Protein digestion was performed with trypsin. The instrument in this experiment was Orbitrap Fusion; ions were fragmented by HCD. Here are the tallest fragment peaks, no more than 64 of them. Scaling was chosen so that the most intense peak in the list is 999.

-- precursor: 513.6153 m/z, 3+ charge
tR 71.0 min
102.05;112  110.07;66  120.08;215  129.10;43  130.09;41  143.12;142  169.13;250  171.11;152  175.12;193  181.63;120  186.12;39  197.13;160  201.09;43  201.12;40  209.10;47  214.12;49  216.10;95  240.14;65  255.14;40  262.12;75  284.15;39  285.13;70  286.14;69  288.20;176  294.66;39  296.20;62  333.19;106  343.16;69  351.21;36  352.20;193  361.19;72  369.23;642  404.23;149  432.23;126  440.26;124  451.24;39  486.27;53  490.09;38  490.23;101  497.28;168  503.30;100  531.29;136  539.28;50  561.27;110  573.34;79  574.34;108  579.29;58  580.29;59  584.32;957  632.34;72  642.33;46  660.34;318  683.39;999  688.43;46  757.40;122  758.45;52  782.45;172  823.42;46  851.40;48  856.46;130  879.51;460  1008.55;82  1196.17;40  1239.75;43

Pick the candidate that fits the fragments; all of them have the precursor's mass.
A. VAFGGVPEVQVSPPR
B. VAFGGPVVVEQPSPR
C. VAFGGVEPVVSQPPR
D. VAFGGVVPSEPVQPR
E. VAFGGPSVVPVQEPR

Select C (VAFGGVEPVVSQPPR). b and y ion matches: 10 for A, 4 for B, 14 for C, 5 for D and 3 for E.

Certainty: 99%
Peaks accounted for:
683.39	y6
584.32	y5
369.23	y3
879.51	y8
660.34	b7
169.13	internal PV-CO
120.08	imm(F)
175.12	y1
352.20	y3-NH3
782.45	y7
497.28	y4
197.13	internal PV
171.11	b2
404.23	a5
143.12	a2
531.29	b6
856.46	b9
432.23	b5
440.26	y8++
102.05	imm(E)
333.19	y6-H2O++
503.30	a6
216.10	internal SQ
1008.55	y9
262.12	internal FGG
632.34	a7
361.19	internal FGGV
286.14	internal GVE
343.16	internal GGVE
296.20	internal PVV
214.12	internal GGV
642.33	b7-H2O
255.14	y2-NH3
284.15	y5-NH3++
351.21	y3-H2O